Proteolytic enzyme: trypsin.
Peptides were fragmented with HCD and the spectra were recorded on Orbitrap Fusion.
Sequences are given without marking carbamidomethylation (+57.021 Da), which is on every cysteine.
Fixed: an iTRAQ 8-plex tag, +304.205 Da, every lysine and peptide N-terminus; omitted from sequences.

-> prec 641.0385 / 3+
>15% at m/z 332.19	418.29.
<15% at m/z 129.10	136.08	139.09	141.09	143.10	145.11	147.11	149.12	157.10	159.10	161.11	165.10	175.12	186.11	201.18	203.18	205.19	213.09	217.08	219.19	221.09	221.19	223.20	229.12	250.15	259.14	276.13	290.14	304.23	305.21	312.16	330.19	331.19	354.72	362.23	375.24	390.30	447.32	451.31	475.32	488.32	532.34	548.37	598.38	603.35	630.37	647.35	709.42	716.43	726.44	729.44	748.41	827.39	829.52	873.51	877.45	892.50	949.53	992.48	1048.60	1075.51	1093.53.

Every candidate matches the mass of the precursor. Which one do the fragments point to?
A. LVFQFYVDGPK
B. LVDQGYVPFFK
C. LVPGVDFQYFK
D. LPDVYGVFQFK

It's D: LPDVYGVFQFK. Matched b and y fragment ions: 3 for A, 3 for B, 3 for C and 10 for D.

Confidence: 0.99
Peak assignments: {"136.08": "imm(Y)", "312.16": "int(PDV)", "390.30": "a1", "418.29": "b1", "451.31": "y1", "598.38": "y2", "630.37": "b3", "709.42": "y3-NH3", "726.44": "y3", "729.44": "b4", "873.51": "y4", "892.50": "b5", "949.53": "b6", "1048.60": "b7"}